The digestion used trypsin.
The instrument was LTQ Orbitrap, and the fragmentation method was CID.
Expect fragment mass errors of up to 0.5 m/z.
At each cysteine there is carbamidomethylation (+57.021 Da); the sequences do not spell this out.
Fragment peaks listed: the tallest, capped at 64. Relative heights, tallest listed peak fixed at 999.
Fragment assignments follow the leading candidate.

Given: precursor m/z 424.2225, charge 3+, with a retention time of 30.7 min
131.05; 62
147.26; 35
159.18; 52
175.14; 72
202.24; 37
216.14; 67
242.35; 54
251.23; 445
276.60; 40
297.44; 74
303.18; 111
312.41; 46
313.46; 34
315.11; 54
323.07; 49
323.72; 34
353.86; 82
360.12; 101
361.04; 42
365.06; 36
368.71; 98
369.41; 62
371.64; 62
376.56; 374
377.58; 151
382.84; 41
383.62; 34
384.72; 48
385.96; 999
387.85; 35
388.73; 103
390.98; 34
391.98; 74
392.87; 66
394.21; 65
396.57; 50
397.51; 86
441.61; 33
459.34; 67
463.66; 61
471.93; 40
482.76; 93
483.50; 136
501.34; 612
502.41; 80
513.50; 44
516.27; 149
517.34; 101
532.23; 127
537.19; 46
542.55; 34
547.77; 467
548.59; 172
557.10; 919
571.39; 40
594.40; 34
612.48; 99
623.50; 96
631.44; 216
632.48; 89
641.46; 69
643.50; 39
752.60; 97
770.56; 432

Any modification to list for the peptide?
None to report.

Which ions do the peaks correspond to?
{"131.05": "a2", "159.18": "b2", "175.14": "y1", "251.23": "y5 2+", "303.18": "y3", "385.96": "b8 2+", "501.34": "y5", "502.41": "y5 isotope", "557.10": "y11 2+", "641.46": "b7", "770.56": "b8"}

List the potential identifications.
SASRPAAEPTGAR
Posterior probability: 0.99

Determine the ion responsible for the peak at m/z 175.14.
For m/z 175.14, the assignment is y1: the last residue (R), charge 1+.

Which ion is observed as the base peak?
The identity of the m/z 385.96 peak is b8 2+: the first 8 residues (SASRPAAE), charge 2+.